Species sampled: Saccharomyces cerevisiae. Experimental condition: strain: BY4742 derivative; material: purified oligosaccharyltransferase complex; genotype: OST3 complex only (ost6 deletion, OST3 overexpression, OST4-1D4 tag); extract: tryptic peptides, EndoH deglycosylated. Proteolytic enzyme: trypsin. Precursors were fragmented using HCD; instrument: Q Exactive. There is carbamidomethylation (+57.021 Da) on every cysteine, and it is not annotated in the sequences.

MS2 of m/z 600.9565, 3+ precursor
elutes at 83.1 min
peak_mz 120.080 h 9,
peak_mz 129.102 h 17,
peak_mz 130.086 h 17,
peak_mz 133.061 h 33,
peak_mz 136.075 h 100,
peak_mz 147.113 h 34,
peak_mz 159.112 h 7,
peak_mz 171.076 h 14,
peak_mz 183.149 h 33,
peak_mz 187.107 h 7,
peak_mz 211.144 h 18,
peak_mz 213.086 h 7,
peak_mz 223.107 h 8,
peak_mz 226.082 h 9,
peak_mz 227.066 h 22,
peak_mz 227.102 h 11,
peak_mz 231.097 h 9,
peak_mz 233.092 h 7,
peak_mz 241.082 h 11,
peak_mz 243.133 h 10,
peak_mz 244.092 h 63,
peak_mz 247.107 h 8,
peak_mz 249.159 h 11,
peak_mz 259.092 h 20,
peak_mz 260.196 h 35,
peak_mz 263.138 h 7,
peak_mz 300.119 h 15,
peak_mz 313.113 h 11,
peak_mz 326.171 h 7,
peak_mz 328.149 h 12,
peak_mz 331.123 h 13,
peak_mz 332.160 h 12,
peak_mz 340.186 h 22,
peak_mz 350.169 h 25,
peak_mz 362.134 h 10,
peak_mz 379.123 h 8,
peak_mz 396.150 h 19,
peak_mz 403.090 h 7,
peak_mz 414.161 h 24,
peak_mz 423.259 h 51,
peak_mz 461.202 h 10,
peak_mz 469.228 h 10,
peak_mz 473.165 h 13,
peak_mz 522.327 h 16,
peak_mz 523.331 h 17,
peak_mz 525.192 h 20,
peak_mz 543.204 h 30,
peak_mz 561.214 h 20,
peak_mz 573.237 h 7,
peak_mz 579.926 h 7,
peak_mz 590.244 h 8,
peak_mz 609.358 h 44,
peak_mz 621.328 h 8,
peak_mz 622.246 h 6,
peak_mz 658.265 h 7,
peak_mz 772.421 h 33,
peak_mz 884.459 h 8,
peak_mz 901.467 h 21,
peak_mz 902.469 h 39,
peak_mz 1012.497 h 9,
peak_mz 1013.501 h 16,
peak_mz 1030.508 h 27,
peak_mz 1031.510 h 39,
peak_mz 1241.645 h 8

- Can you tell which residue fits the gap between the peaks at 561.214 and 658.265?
  The peaks are 97.051 apart, matching proline (P) with residue mass 97.053.

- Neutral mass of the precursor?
  1799.848 Da, where the mass equals 3 times (m/z − 1.00728).

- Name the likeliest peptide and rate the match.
  DQSTEPLEEYSVYLK, probability 99%

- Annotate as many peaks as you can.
  y1-18 129.10
y1-17 130.09
Y immonium 136.08
y1 147.11
internal SV-28 159.11
internal PL-28 183.15
internal SV 187.11
internal PL 211.14
internal TE-18 213.09
b2-18 226.08
b2-17 227.07
internal EP 227.10
internal TE 231.10
internal EE-18 241.08
internal LE 243.13
b2 244.09
internal EE 259.09
y2 260.20
internal VY 263.14
b3-18 313.11
internal TEP 328.15
b3 331.12
internal YSV-18 332.16
internal EPL 340.19
internal YSV 350.17
b4-18 414.16
y3 423.26
internal EPLE 469.23
y4 522.33
b5-18 543.20
b5 561.21
y5 609.36
b6 658.27
y6 772.42
y7 901.47
y8-18 1012.50
y8 1030.51